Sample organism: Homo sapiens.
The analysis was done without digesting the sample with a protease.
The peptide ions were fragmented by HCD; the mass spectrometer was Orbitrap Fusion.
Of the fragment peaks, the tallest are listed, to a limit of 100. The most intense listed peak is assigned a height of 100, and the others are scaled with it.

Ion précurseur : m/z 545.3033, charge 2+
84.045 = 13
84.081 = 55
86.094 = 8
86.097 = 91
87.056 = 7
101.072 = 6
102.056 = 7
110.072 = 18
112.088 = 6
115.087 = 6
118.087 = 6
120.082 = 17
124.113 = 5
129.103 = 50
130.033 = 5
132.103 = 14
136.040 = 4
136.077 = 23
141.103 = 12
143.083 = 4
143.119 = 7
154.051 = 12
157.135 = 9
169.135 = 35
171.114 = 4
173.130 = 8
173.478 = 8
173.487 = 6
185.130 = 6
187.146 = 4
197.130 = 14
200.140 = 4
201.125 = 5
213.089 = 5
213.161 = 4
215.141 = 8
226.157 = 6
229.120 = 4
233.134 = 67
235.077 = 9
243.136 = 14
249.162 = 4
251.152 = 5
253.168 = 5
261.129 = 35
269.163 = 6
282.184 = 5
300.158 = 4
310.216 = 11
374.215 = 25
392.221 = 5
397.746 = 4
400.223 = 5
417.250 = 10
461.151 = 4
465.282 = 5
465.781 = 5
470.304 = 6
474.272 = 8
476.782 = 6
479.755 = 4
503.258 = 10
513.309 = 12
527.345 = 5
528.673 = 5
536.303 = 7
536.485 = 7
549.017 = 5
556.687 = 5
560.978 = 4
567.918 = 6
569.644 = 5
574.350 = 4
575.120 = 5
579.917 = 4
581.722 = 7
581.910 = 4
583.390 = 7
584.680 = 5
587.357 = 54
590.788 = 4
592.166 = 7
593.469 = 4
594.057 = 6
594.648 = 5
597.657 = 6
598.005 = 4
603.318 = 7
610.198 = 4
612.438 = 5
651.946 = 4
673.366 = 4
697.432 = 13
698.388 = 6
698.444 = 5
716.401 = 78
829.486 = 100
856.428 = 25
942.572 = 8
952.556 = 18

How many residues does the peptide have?
9 residues in total.

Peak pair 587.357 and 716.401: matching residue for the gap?
It works out to 129.044, which fits glutamate (E) (residue mass 129.043).

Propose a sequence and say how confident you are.
M[+15.9949]LLEGLREL 0.99

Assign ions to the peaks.
132.10: y1 | 417.25: y3 | 587.36: y5 | 716.40: y6 | 829.49: y7 | 942.57: y8 | 261.13: b2 | 374.22: b3 | 503.26: b4 | 673.37: b6 | 479.76: b8^2 | 243.14: y2-H2O | 400.22: y3-NH3 | 513.31: y4-NH3 | 698.39: y6-H2O | 197.13: b2-CH4SO | 310.22: b3-CH4SO | 233.13: a2 | 536.30: precursor-H2O^2 | 143.12: int. GL-CO | 171.11: int. GL | 300.16: int. LEG | 84.05: immonium E-H2O | 86.10: immonium L/I | 102.06: immonium E | 112.09: immonium R-NH3

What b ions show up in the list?
b2, b3, b4, b6 and b8.

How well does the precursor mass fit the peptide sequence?
Theoretical m/z 545.3023; mass error +1.9 ppm.

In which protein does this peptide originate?
Protein UXT (UXT, Q9UBK9), residues 137 to 145.